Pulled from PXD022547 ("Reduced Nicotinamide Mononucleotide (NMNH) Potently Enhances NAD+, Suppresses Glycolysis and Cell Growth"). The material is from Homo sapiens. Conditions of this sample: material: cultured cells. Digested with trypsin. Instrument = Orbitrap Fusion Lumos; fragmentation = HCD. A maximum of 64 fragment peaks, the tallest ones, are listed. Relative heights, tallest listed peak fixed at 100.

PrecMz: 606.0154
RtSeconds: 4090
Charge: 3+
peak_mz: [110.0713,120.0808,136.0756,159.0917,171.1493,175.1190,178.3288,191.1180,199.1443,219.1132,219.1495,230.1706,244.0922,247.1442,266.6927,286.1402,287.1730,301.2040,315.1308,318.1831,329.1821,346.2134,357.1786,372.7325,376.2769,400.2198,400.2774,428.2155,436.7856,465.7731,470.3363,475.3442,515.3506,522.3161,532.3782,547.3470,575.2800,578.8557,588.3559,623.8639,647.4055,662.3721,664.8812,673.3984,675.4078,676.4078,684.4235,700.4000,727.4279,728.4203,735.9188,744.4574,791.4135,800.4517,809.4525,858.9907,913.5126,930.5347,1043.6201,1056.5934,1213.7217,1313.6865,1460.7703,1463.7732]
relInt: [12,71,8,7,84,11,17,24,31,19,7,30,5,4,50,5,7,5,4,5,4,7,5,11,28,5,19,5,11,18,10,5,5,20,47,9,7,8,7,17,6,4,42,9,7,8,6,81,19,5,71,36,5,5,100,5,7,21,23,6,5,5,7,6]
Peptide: VVFAADGILWPDK(+229.16)R
Confidence: confident, 99%
Runners-up: n/a
Modifications: a TMT 6/10/11-plex tag on K13
Elemental formula: C83[13C]4H135N20[15N]O21
Theoretical neutral mass: 1815.0246 Da
Matched intensity: 79%
Backbone bonds with an ion: 13 of 13
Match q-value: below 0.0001
Protein match: Procollagen-lysine,2-oxoglutarate 5-dioxygenase 2 (PLOD2, O00469)
Protein positions: 136-149
Residues whose order the peaks leave open: none
Fragment assignments: 175.1190: y1, 532.3782: y2, 266.6927: y2^2, 647.4055: y3, 744.4574: y4, 372.7325: y4^2, 930.5347: y5, 465.7731: y5^2, 1043.6201: y6, 522.3161: y6^2, 578.8557: y7^2, 1213.7217: y8, 664.8812: y9^2, 700.4000: y10^2, 735.9188: y11^2, 809.4525: y12^2, 858.9907: y13^2, 199.1443: b2, 346.2134: b3, 515.3506: y2-17, 727.4279: y4-17, 913.5126: y5-17, 800.4517: y12-18^2, 171.1493: a2, 191.1180: internal FA-28, 219.1132: internal FA, 219.1495: internal VF-28, 244.0922: internal ADG, 247.1442: internal VF, 286.1402: internal DGI, 315.1308: internal AADG, 318.1831: internal VFA, 357.1786: internal ADGI, 120.0808: imm. F, 159.0917: imm. W, 230.1706: tag ion